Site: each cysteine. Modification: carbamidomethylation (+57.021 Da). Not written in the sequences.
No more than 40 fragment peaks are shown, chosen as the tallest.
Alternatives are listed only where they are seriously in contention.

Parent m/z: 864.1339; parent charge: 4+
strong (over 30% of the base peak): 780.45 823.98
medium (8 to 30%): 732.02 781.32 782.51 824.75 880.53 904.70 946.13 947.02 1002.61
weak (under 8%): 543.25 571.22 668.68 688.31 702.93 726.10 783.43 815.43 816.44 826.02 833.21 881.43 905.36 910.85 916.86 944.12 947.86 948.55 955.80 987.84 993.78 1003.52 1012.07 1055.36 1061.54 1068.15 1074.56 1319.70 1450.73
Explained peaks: b7 (688.31), y13(2+) (732.02), y14(2+) (780.45), b15(2+) (782.51), y15(2+) (823.98), y16(2+) (880.53), b17(2+) (904.70), y17(2+) (946.13), b10 or y18(2+) (1002.61), y19(2+) (1068.15), b14 (1450.73)
Sequence: SSVSDLVNSLTSEMLMLSPGSEEDEAHEGCSR
Conf.: fairly high, 90%
Other possibilities: n/a
PTMs: only the fixed ones; Chemical formula: C138H225N39O58S3; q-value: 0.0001

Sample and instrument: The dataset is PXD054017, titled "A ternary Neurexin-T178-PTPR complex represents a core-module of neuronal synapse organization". The study's record names Mus musculus and Rattus norvegicus. Experimental condition: material: brain membrane fraction; genotype: NRX3 knockout; treatment: affinity purification with anti-NRX3; method: Orbitrap Elite, CID top10. Peptides were generated by digestion with trypsin. The method of fragmentation was CID. Low-resolution MS/MS; allow 0.5 m/z on fragment masses.